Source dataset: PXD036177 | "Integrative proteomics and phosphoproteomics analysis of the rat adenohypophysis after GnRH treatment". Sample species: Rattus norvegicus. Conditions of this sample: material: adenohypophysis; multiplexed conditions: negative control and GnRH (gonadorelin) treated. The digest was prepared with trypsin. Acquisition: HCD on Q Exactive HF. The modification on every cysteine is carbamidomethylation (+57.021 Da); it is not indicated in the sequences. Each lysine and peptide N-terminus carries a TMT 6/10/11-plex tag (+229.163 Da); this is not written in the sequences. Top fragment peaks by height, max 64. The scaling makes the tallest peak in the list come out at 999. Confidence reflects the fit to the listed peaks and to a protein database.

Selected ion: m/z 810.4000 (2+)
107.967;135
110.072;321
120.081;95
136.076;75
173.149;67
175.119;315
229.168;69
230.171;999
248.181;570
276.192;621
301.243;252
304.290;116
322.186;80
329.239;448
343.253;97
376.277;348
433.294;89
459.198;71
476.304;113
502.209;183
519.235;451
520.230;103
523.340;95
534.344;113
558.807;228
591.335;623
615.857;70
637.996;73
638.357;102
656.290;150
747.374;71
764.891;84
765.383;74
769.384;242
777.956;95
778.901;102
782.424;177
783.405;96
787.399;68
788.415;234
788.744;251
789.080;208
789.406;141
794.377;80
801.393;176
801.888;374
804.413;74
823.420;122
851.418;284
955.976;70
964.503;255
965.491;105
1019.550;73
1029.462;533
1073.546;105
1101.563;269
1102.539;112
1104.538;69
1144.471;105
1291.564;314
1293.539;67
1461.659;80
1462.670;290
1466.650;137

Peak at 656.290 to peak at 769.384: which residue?
The distance between the peaks is 113.094, which fits the residue mass of leucine or isoleucine (L/I), 113.084.

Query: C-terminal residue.
It is arginine (R).

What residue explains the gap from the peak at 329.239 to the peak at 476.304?
Gap of 147.065 observed, consistent with residue mass 147.068 for phenylalanine (F).

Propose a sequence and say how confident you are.
VFDMELHPSCR [99%]

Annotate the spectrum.
110.072 H immonium, 120.081 F immonium, 175.119 y1, 230.171 whole tag, 301.243 a1, 329.239 b1, 476.304 b2, 502.209 y4-NH3, 519.235 y4, 591.335 b3, 656.290 y5, 769.384 y6, 801.393 precursor-H2O++, 801.888 precursor-NH3++, 823.420 a5, 851.418 b5, 964.503 b6, 1029.462 y8, 1101.563 b7, 1291.564 y10